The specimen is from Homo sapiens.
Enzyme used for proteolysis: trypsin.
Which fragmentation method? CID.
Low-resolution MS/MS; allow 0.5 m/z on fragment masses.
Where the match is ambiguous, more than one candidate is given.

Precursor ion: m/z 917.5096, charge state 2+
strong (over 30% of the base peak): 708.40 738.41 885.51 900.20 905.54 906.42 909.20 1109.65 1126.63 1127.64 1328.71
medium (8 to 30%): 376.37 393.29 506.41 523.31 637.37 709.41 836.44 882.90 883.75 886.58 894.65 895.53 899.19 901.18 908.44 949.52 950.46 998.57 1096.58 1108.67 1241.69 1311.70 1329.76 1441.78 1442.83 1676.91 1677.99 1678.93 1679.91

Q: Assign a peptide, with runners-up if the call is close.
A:
  (tmt)-YISDQLFTNFK(tmt), 0.99

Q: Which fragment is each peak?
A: {"376.37": "y1", "523.31": "y2", "637.37": "y3", "738.41": "y4", "885.51": "y5", "998.57": "y6", "1126.63": "y7", "1241.69": "y8", "1328.71": "y9", "1441.78": "y10", "393.29": "b1", "506.41": "b2", "708.40": "b4", "836.44": "b5", "949.52": "b6", "1096.58": "b7", "1311.70": "b9", "1108.67": "y7-H2O", "1109.65": "y7-NH3", "908.44": "precursor-H2O²⁺", "709.41": "b4 M+1", "886.58": "y5 M+1", "950.46": "b6 M+1", "1127.64": "y7 M+1", "1329.76": "y9 M+1", "1442.83": "y10 M+1"}

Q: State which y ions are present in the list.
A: y1, y2, y3, y4, y5, y6, y7, y8, y9 and y10.

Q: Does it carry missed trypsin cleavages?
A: None.

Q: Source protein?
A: Dynamin-binding protein (DNMBP, Q6XZF7), residues 1086 to 1096.

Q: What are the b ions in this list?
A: b1, b2, b4, b5, b6, b7 and b9.